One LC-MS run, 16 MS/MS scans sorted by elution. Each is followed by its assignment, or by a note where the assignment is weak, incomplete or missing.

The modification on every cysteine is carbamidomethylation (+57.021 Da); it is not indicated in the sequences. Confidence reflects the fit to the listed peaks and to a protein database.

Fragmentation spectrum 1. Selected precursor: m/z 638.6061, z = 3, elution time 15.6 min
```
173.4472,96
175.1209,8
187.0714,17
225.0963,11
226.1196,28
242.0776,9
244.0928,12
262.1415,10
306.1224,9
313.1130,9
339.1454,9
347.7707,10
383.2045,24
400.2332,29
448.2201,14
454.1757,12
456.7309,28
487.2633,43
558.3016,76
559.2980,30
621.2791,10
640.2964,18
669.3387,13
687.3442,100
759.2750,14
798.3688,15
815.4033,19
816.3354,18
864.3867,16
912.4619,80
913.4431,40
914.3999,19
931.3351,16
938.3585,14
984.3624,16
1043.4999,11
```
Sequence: AN(deam)GSAM(ox)SHNDPQEASPQR - 90%
Bonds covered: 9 of 17
Protein's organism: Fusobacterium nucleatum
Peak assignments:
y6	687.3442
y8	912.4619
y5	558.3016
y4	487.2633
y3	400.2332
internal PQ	226.1196
y8^2	456.7309
y3-NH3	383.2045
y7	815.4033
b2	187.0714
y16^2	864.3867
b10-H2O	984.3624
y7-NH3	798.3688
b10-CH4SO	938.3585
y8-NH3^2	448.2201
y6-H2O	669.3387
b3	244.0928
b4-H2O	313.1130
y1	175.1209

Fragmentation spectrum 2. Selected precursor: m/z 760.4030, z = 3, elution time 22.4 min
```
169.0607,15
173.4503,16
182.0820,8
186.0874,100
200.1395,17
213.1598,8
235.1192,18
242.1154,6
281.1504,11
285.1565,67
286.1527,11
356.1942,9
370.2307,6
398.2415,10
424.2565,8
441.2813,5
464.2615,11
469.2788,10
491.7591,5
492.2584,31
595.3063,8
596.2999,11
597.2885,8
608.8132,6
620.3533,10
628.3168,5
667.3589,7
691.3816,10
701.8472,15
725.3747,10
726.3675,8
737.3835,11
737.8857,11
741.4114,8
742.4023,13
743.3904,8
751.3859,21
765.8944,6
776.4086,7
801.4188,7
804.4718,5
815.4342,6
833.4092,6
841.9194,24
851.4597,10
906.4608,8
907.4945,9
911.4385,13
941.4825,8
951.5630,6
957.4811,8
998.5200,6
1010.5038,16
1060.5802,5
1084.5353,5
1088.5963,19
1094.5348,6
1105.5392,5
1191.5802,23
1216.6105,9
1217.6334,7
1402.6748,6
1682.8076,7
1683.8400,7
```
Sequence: GQVLAKPGSIHPHTNFKGEVY - 99%
Bonds covered: 12 of 20
Protein's organism: Fusobacterium nucleatum
Peak assignments:
b2	186.0874
b3	285.1565
internal PGSIH	492.2584
y15^2	841.9194
y10	1191.5802
internal HP	235.1192
internal AK	200.1395
b2-NH3	169.0607
y10^2	596.2999
y2	281.1504
internal PHTNFK	725.3747
b5	469.2788
b4	398.2415
y17^2	941.4825
y5	595.3063
y1	182.0820
y8	957.4811
internal VL	213.1598
b10	951.5630
y15-NH3^2	833.4092
y9	1094.5348
internal PGS	242.1154
a5	441.2813

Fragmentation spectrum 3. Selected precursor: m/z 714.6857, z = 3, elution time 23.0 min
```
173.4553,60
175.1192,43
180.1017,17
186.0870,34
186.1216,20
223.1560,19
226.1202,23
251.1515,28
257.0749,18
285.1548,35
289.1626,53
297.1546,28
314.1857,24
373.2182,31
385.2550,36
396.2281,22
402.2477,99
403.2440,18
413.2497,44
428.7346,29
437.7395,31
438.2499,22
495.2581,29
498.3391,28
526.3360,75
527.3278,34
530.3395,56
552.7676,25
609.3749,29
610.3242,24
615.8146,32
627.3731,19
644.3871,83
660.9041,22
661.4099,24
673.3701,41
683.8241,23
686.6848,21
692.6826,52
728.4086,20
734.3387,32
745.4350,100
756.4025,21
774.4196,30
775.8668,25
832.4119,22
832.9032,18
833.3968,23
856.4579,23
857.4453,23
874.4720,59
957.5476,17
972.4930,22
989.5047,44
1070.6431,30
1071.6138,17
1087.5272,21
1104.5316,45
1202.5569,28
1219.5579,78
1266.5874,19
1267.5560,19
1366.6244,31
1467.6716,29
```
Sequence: KGQVLM(ox)TFDDDETNKLNR via the M+2 peak - 99%
Bonds covered: 16 of 17
Protein's organism: Fusobacterium nucleatum
Peak assignments:
y6	745.4350
y3	402.2477
y5	644.3871
y10	1219.5579
b5	526.3360
y7	874.4720
y4	530.3395
y2	289.1626
parent-CH4SO^3	692.6826
y9	1104.5316
y8	989.5047
b4	413.2497
y1	175.1192
b6	673.3701
a4	385.2550
internal GQV	285.1548
internal GQ	186.0870
y12^2	734.3387
y7^2	437.7395
y11	1366.6244
y6^2	373.2182
b7	774.4196
b6-CH4SO	609.3749
y12	1467.6716
y8^2	495.2581
y7-H2O^2	428.7346
b3-NH3	297.1546
a5	498.3391
y9^2	552.7676
b3	314.1857
y7-NH3	857.4453
y7-H2O	856.4579
y11^2	683.8241
b4-NH3	396.2281
b7-H2O	756.4025
b2	186.1216
y6-NH3	728.4086
b11	1266.5874

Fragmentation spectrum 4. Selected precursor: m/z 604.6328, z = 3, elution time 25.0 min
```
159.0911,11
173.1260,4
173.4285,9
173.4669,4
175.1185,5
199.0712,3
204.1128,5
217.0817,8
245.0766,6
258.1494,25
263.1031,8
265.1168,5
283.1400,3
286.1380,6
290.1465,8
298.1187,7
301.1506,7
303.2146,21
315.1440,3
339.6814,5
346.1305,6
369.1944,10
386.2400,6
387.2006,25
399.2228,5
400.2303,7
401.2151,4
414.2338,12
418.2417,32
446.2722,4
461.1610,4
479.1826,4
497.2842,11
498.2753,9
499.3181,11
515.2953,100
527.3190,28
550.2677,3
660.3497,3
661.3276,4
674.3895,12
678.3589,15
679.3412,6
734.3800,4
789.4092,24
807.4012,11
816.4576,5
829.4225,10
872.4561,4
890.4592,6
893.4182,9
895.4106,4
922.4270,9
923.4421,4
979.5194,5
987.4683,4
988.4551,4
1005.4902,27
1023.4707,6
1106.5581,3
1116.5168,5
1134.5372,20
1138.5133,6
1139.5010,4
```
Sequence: KGDIIFDTDEYPNR(cit)K - 85%; else KGDIIFDTDEYPN(deam)RK - 5%
These differ only in where the modification sits.
Bonds covered: 10 of 14
Protein's organism: Fusobacterium nucleatum
Peak assignments (best match):
y4	515.2953
y3	418.2417
b5	527.3190
b9	1005.4902
y4^2	258.1494
b7	789.4092
b10	1134.5372
y5	678.3589
b4	414.2338
b6	674.3895
y4-H2O	497.2842
y6	807.4012
y4-NH3	498.2753
y7	922.4270
internal FD	263.1031
internal DT	217.0817
b3	301.1506
y3-H2O	400.2303
internal GDI	286.1380
y8	1023.4707
b8	890.4592
a4	386.2400
y9	1138.5133
internal DE	245.0766
y5^2	339.6814
internal GDII	399.2228
b10-H2O	1116.5168
b8-H2O	872.4561
y3-NH3	401.2151
b9-H2O	987.4683
b9-NH3	988.4551
y5-NH3	661.3276
internal DT-H2O	199.0712
b3-H2O	283.1400

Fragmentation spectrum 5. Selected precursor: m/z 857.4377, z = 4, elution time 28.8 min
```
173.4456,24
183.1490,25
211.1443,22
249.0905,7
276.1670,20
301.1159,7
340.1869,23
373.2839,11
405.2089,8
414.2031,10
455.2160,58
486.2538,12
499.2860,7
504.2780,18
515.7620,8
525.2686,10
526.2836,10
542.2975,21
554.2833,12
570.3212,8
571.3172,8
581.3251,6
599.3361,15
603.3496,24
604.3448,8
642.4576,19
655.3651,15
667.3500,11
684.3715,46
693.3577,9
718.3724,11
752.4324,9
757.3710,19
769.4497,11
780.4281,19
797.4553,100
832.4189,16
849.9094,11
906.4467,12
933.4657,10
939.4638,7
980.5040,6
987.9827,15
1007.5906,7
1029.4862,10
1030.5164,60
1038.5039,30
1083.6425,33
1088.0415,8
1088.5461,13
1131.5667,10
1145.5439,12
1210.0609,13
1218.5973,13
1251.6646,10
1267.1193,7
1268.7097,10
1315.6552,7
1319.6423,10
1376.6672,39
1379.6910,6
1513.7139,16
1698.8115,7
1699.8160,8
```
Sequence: AALKDANIPLEDVTYINAHGTSTPTNDVVETR via the M+1 peak - 99%
Bonds covered: 24 of 31
Protein's organism: Fusobacterium nucleatum
Peak assignments:
b8	797.4553
y9	1030.5164
internal PLED	455.2160
b7	684.3715
y13	1376.6672
y19^2	1038.5039
internal IP-CO	183.1490
y5	603.3496
internal PLE	340.1869
internal IP	211.1443
y2	276.1670
b8-NH3	780.4281
y14^2	757.3710
y4	504.2780
y14	1513.7139
y7	832.4189
y18^2	987.9827
y20^2+i	1088.5461
y11	1218.5973
y22^2	1210.0609
y21^2	1145.5439
internal PLEDV	554.2833
y17^2	906.4467
b7-NH3	667.3500
y16^2	849.9094
y6	718.3724
y10	1131.5667
y12	1319.6423
y8	933.4657
b12	1251.6646
y19-H2O^2	1029.4862
y9^2	515.7620
b6	570.3212
y20^2	1088.0415
y16+i	1699.8160
y3	405.2089
b5	499.2860
b10	1007.5906
internal DAN	301.1159
y16	1698.8115

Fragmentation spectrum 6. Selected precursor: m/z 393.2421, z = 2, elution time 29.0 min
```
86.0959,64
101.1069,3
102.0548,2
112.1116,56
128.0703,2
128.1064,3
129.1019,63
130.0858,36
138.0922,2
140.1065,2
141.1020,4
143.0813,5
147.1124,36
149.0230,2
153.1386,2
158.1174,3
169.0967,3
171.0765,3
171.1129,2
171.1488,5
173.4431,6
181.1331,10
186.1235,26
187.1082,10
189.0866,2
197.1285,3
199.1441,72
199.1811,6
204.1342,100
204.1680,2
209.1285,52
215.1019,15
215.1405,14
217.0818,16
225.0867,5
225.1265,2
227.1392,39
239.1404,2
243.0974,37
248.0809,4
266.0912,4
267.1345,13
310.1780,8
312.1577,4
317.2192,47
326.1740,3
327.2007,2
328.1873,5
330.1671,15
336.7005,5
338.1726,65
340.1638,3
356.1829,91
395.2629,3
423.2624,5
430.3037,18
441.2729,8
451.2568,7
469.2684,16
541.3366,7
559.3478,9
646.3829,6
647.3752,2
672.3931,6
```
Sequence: (+26)-LSELLGK - 90%
Bonds covered: 6 of 6
Protein's organism: Fusobacterium nucleatum
Peak assignments:
y2	204.1342
b3	356.1829
a2	199.1441
b3-H2O	338.1726
imm L/I	86.0959
y1-H2O	129.1019
a1	112.1116
b2-H2O	209.1285
y3	317.2192
b2	227.1392
y1-NH3	130.0858
y1	147.1124
y2-H2O	186.1235
y4	430.3037
internal SE	217.0818
b4	469.2684
internal SEL	330.1671
y2-NH3	187.1082
y5	559.3478
a4	441.2729
b4-H2O	451.2568
y5-H2O	541.3366
y6	646.3829
a3	328.1873
internal SEL-H2O	312.1577
imm K	101.1069
b1	140.1065
imm E	102.0548
internal SE-CO	189.0866
internal LG	171.1129

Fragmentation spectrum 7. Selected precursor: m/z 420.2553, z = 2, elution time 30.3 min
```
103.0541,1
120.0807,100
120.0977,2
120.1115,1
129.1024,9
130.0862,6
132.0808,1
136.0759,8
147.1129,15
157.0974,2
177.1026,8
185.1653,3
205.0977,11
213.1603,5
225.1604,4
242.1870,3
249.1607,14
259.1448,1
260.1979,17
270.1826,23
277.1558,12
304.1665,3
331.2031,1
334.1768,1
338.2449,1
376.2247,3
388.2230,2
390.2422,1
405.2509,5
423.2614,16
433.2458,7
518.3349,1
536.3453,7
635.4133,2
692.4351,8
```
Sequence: FGVIYLK - 99%
Bonds covered: 6 of 6
Protein's organism: Fusobacterium nucleatum
Peak assignments:
imm F	120.0807
internal GVI	270.1826
y2	260.1979
y3	423.2614
y1	147.1129
internal IY-CO	249.1607
internal IY	277.1558
b2	205.0977
y1-H2O	129.1024
y6	692.4351
a2	177.1026
imm Y	136.0759
y4	536.3453
internal GVIY	433.2458
y1-NH3	130.0862
internal VI	213.1603
y3-H2O	405.2509
internal VIY	376.2247
internal VI-CO	185.1653
b3	304.1665
y2-H2O	242.1870
y5	635.4133
internal GV	157.0974
internal IYL	390.2422
y4-H2O	518.3349

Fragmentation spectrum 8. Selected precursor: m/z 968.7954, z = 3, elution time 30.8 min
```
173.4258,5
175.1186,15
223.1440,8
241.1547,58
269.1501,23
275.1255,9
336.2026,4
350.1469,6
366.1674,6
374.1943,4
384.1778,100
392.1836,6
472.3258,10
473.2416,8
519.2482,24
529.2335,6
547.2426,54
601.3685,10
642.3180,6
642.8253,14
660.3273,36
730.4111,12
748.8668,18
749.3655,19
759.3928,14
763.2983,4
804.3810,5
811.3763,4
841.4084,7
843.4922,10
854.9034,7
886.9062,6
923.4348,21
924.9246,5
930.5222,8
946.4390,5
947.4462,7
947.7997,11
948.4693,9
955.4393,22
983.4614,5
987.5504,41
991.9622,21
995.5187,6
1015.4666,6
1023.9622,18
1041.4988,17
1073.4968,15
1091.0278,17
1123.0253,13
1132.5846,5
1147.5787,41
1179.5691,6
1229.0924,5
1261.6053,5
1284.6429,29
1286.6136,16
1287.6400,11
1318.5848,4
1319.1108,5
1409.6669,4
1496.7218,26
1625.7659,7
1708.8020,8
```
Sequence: (+26)-ELDYLVVHHM(ox)EPDHCGSIEELALR - 90%
Bonds covered: 19 of 23
Protein's organism: Fusobacterium nucleatum
Peak assignments:
b3	384.1778
a2	241.1547
b4	547.2426
y10	1147.5787
y9	987.5504
b5	660.3273
y11	1284.6429
y13	1496.7218
a4	519.2482
b2	269.1501
y16^2	955.4393
y16-CH4SO^2	923.4348
y17-CH4SO^2	991.9622
y13^2+i	749.3655
y13^2	748.8668
y17^2	1023.9622
y18-CH4SO^2	1041.4988
y19-CH4SO^2	1091.0278
y18^2	1073.4968
y1	175.1186
b6	759.3928
y11^2	642.8253
y19^2	1123.0253
y6	730.4111
y4	472.3258
y5	601.3685
y7	843.4922
internal HH	275.1255
y8	930.5222
y15-CH4SO	1708.8020
y14	1625.7659
y15-CH4SO^2	854.9034
internal LDY	392.1836
b4-H2O	529.2335
b5-H2O	642.3180
b8	995.5187
y15^2	886.9062
b3-H2O	366.1674
internal PDH	350.1469
y20^2	1179.5691
y14-H2O^2	804.3810
b9	1132.5846
y16-H2O^2	946.4390
b10-H2O	1261.6053
internal VVH	336.2026
internal VHH	374.1943

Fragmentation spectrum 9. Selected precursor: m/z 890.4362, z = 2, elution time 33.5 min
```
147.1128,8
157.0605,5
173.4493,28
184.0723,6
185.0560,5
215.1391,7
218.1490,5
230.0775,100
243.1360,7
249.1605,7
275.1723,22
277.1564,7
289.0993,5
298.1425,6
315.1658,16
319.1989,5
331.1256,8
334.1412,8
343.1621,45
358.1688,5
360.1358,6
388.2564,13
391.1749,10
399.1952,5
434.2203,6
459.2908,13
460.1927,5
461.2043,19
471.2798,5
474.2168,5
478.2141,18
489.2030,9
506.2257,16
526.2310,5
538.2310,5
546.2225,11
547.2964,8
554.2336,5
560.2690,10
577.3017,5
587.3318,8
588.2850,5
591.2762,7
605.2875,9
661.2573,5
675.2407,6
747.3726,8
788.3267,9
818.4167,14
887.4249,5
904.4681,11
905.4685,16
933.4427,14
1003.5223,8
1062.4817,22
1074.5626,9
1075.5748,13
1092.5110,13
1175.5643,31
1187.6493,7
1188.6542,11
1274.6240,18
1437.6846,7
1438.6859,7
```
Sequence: NN(deam)LYVIEDACQAIGAK - 65%; else N(deam)NLYVIEDACQAIGAK - 35%
These differ only in where the modification sits.
Protein's organism: Fusobacterium nucleatum
Peak assignments (best match):
b2	230.0775
b3	343.1621
y11	1175.5643
y10	1062.4817
y3	275.1723
y12	1274.6240
b4	506.2257
a3	315.1658
y9	933.4427
y8	818.4167
y5	459.2908
y4	388.2564
b5	605.2875
b4-NH3	489.2030
y7	747.3726
y1	147.1128
y13+i	1438.6859
y13	1437.6846
y11^2	588.2850
y2	218.1490

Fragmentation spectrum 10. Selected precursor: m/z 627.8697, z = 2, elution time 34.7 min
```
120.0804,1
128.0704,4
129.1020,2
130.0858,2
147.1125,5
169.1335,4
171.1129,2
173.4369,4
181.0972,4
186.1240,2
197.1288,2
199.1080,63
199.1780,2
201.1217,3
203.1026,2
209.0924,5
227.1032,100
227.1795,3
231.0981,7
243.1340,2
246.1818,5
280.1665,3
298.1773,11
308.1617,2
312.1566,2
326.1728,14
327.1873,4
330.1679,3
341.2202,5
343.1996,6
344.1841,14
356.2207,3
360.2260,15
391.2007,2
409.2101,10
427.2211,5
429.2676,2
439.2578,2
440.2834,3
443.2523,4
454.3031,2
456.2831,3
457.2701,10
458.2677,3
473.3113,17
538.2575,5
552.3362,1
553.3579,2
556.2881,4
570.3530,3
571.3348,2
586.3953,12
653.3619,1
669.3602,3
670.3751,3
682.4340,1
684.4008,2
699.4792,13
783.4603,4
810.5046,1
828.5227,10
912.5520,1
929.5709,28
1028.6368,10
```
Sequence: (+26)-EAVTEIILNVK - 85%
Bonds covered: 9 of 10
Protein's organism: Fusobacterium nucleatum
Peak assignments:
b2	227.1032
a2	199.1080
y8	929.5709
y4	473.3113
y3	360.2260
b3	326.1728
internal TEI	344.1841
y6	699.4792
y5	586.3953
a3	298.1773
y9	1028.6368
y7	828.5227
internal TEII	457.2701
b4-H2O	409.2101
internal TE	231.0981
y3-NH3	343.1996
b5-H2O	538.2575
y2	246.1818
internal ILN	341.2202
y1	147.1125
b4	427.2211
b2-H2O	209.0924
a1	128.0704
internal VTEI	443.2523
y4-NH3	456.2831
internal VTE	330.1679
internal EII	356.2207
y1-H2O	129.1020
internal VTE-H2O	312.1566
internal AV	171.1129
internal IILN	454.3031
internal EI	243.1340
internal TE-CO	203.1026
b3-H2O	308.1617
y1-NH3	130.0858
y7-H2O	810.5046
y8-NH3	912.5520

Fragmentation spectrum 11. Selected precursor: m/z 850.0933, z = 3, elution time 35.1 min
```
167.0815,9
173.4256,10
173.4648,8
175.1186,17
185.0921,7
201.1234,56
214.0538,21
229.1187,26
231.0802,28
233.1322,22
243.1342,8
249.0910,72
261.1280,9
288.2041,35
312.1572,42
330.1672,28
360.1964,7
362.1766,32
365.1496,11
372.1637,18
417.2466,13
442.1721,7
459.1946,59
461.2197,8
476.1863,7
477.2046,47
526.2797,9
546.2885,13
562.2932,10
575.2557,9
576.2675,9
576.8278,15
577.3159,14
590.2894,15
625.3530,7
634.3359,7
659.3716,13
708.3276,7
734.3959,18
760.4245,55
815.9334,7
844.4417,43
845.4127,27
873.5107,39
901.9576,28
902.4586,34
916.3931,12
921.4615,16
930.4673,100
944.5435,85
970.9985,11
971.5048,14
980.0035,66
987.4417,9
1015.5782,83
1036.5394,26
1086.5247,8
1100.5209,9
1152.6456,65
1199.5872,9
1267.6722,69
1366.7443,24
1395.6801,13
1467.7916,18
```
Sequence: DITM(ox)IVGN(deam)GYTVDHAAITLEELR - 99%
Bonds covered: 21 of 22
Protein's organism: Fusobacterium nucleatum
Peak assignments:
y17^2	930.4673
y8	944.5435
y9	1015.5782
internal TM(ox)	249.0910
y11	1267.6722
y18^2	980.0035
y10	1152.6456
b4-H2O	459.1946
a2	201.1234
y6	760.4245
b4	477.2046
y15^2	844.4417
b3-H2O	312.1572
y7	873.5107
y2	288.2041
y16^2+i	902.4586
internal ITM(ox)	362.1766
y16^2	901.9576
b3	330.1672
internal TM(ox)-H2O	231.0802
y19^2	1036.5394
b2	229.1187
y12	1366.7443
internal M(ox)I-CO	233.1322
y13	1467.7916
y13^2	734.3959
y1	175.1186
y17-H2O^2	921.4615
b5	590.2894
y10^2	576.8278
y18-NH3^2	971.5048
y5	659.3716
y3	417.2466
y4	546.2885
y18-H2O^2	970.9985
a5	562.2932
internal M(ox)I	261.1280
internal LE	243.1342
y14^2	815.9334
y11^2	634.3359
internal M(ox)IV	360.1964

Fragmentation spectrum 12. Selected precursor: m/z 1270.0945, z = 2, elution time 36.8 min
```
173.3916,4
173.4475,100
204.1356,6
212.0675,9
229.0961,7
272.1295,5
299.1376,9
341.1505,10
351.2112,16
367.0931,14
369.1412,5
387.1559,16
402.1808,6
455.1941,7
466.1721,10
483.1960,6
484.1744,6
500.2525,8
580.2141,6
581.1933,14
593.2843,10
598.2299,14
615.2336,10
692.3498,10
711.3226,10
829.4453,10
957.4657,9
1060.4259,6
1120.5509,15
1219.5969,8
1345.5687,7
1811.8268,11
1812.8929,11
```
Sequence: NNN(deam)GVDIPNSFFVYQDTYVFGK - 85%
Bonds covered: 6 of 21
Protein's organism: Fusobacterium nucleatum
Peak assignments:
y9	1120.5509
b6	615.2336
b2-NH3	212.0675
y8	957.4657
y10	1219.5969
b2	229.0961
y2	204.1356

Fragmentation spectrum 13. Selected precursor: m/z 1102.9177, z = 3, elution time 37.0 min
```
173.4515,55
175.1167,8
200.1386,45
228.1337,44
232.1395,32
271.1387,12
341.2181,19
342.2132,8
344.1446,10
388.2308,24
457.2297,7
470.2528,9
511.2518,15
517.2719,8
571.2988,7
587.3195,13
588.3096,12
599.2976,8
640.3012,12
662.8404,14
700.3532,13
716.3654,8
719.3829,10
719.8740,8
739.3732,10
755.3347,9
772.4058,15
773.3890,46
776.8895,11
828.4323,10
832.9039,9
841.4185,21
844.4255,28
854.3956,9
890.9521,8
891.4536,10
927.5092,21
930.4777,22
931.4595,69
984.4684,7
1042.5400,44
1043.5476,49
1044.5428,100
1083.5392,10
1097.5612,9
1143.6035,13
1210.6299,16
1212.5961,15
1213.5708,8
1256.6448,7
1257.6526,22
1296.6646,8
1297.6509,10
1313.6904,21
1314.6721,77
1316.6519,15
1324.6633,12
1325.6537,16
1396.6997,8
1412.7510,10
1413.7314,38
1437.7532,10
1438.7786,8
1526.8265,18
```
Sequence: NILEETKVDPANIDEVIVGNVLSAGQAQ(deam)GVGR - 85%
Bonds covered: 27 of 31
Protein's organism: Fusobacterium nucleatum
Peak assignments:
y11	1044.5428
y14	1314.6721
y10	931.4595
b9+i	1043.5476
y8	773.3890
a2	200.1386
b9	1042.5400
b2	228.1337
y15	1413.7314
y2	232.1395
y9	844.4255
y4	388.2308
y13	1257.6526
b8	927.5092
b15^2	841.4185
b3	341.2181
y16	1526.8265
b11	1210.6299
internal PANID	511.2518
b12^2	662.8404
b6	700.3532
y12	1143.6035
y6	588.3096
b12	1324.6633
internal VGN	271.1387
b14^2	776.8895
b16^2+i	891.4536
b13^2	719.3829
b13	1437.7532
y14-NH3	1297.6509
internal DEV	344.1446
b4	470.2528
b15-NH3^2	832.9039
y5	517.2719
b16^2	890.9521
y1	175.1167
y15-NH3	1396.6997
y7	716.3654
y14-H2O	1296.6646
b5	599.2976
y10-H2O^2	457.2297

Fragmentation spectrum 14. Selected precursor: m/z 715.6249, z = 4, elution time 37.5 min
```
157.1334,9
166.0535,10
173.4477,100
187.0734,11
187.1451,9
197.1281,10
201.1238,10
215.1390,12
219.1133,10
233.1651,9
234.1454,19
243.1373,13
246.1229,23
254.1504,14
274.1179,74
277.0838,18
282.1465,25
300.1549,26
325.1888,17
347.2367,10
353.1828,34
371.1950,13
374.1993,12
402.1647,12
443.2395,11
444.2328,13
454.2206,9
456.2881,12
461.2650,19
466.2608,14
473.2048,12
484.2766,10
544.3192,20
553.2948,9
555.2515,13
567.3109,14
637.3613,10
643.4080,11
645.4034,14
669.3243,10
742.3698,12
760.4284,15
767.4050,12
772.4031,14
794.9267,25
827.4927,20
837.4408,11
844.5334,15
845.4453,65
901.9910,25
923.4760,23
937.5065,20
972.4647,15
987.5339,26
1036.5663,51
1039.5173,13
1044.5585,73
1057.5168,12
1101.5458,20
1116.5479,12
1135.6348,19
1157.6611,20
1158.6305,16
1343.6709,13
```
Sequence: EGLALTN(deam)GTQALTSTGAHVLYDAINLSK - 85%
Bonds covered: 15 of 27
Protein's organism: Fusobacterium nucleatum
Peak assignments:
y16^2	845.4453
y9	1036.5663
b4-H2O	353.1828
b3	300.1549
b3-H2O	282.1465
y15^2	794.9267
y17^2	901.9910
y8	923.4760
y18^2	937.5065
y10	1135.6348
y4	461.2650
y2	234.1454
y7	760.4284
y6	645.4034
b5-H2O	466.2608
b6-H2O	567.3109
b4	371.1950
b11-H2O	1039.5173
b11	1057.5168
internal N(deam)GTQ	402.1647
b2	187.0734
b5	484.2766

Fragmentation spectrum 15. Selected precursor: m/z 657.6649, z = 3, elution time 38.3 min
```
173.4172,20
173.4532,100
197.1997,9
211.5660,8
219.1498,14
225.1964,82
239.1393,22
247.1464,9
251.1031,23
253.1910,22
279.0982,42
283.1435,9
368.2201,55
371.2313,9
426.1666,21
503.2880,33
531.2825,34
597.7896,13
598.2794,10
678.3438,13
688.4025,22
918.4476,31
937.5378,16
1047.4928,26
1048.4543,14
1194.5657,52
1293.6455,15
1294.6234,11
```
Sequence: (+26)-ILDYFVFEDDGKDQIK - 90%
Bonds covered: 9 of 15
Protein's organism: Fusobacterium nucleatum
Peak assignments:
a2	225.1964
b3	368.2201
y10	1194.5657
internal DY	279.0982
b4	531.2825
y4	503.2880
y8	918.4476
y9	1047.4928
internal DY-CO	251.1031
b2	253.1910
y6	688.4025
internal DYF	426.1666
y11	1293.6455
internal FV-CO	219.1498
b5	678.3438
y10^2	597.7896
y3-NH3	371.2313
internal FV	247.1464

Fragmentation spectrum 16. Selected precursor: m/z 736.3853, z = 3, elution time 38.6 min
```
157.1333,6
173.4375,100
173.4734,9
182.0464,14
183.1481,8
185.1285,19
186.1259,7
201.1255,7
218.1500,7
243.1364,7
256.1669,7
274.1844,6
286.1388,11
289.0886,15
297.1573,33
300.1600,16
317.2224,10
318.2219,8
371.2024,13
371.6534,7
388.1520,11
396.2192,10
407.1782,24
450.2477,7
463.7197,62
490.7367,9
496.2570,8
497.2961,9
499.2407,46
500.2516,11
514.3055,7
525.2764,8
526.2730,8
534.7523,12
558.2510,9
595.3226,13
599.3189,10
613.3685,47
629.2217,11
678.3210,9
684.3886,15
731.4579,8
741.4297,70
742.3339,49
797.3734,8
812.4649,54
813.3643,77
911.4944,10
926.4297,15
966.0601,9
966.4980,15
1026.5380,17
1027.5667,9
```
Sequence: (+26)-DM(ox)PENLALAALDVAGAPAQVAK - 30%
Peak assignments:
y8	741.4297
y9	812.4649
y6	613.3685
internal PAQ	297.1573
y11	1026.5380
b8	926.4297
b2	289.0886
b5	629.2217
internal DVA	286.1388
y3	317.2224
y19^2	911.4944
y2	218.1500
y2-NH3	201.1255
internal ALA	256.1669

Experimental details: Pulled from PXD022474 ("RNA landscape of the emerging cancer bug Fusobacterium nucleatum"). Origin (species): Fusobacterium nucleatum subsp. nucleatum ATCC 23726. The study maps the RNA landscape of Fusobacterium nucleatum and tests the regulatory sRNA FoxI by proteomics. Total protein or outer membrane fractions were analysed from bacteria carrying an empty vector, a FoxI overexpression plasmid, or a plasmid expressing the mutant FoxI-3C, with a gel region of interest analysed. Conditions of this sample: strain: ATCC 23726. For digestion, trypsin was used. Acquired on Orbitrap Fusion with HCD.